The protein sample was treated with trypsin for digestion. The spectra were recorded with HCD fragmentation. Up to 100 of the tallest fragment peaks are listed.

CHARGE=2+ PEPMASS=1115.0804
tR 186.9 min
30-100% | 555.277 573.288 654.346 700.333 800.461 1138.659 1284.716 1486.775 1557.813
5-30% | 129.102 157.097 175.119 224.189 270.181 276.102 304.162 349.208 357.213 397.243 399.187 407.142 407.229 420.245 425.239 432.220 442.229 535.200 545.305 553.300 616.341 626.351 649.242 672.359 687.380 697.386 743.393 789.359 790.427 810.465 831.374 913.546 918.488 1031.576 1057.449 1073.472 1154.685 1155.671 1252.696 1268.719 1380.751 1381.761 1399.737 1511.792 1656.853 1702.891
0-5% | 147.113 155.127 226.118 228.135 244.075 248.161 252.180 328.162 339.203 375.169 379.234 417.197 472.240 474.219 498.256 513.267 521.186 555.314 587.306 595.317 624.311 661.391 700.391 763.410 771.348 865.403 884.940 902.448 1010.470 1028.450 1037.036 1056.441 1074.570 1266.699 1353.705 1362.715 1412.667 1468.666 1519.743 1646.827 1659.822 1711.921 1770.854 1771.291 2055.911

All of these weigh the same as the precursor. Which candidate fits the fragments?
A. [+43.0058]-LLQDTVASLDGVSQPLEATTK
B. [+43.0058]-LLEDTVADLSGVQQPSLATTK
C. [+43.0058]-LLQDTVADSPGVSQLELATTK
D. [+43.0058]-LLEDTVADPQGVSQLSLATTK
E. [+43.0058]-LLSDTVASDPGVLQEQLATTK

E; [+43.0058]-LLSDTVASDPGVLQEQLATTK. The counts of b and y ions that match are 8 for A, 7 for B, 9 for C, 7 for D and 20 for E.

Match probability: 0.99
Explained peaks: 147.113 (y1); 248.161 (y2); 349.208 (y3); 420.245 (y4); 661.391 (y6); 790.427 (y7); 918.488 (y8); 1031.576 (y9); 1284.716 (y12); 1399.737 (y13); 1486.775 (y14); 1557.813 (y15); 1037.036 (y20^2); 157.097 (b1); 270.181 (b2); 357.213 (b3); 472.240 (b4); 573.288 (b5); 672.359 (b6); 743.393 (b7); 1266.699 (y12-H2O); 339.203 (b3-H2O); 555.277 (b5-H2O); 654.346 (b6-H2O); 129.102 (a1); 417.197 (LSDT internal); 442.229 (EQLA internal)
Looks chimeric with: QLTVQM[+15.9949]MQNPQILAALQER, charge 2, m/z 1114.58; its peaks: 175.119 (y1); 304.162 (y2); 432.220 (y3); 545.305 (y4); 616.341 (y5); 687.380 (y6); 800.461 (y7); 913.546 (y8); 1138.659 (y10); 1252.696 (y11); 1380.751 (y12); 1511.792 (y13)